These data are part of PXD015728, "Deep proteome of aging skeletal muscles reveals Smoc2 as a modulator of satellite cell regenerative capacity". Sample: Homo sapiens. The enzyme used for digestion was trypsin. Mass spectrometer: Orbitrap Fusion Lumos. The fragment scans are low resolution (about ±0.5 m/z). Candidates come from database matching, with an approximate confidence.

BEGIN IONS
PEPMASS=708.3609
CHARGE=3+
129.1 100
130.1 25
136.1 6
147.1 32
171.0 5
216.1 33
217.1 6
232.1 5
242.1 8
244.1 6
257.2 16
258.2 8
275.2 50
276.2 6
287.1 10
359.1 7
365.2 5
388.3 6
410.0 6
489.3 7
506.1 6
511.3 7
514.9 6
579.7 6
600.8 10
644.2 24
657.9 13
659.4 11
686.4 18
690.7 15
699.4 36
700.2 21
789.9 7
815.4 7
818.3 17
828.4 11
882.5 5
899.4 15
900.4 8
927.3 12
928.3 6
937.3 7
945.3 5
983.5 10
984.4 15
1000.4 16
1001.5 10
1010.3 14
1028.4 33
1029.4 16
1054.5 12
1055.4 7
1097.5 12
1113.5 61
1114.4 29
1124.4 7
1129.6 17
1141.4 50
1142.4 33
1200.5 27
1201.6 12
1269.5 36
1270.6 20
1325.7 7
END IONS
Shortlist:
1) EQLDSLIC(+57.02)LESSIFEALR, about even, 50%
2) TEQRNADLTDETSRLFVK, less likely, 20%
3) another sequence or form, less likely, 30%
Assigned peaks, taking the likeliest candidate: 287.1 = b5++; 359.1 = y3; 686.4 = b6; 818.3 = b14++ or y7-NH3; 1054.5 = b9-H2O; 1055.4 = b9-H2O isotope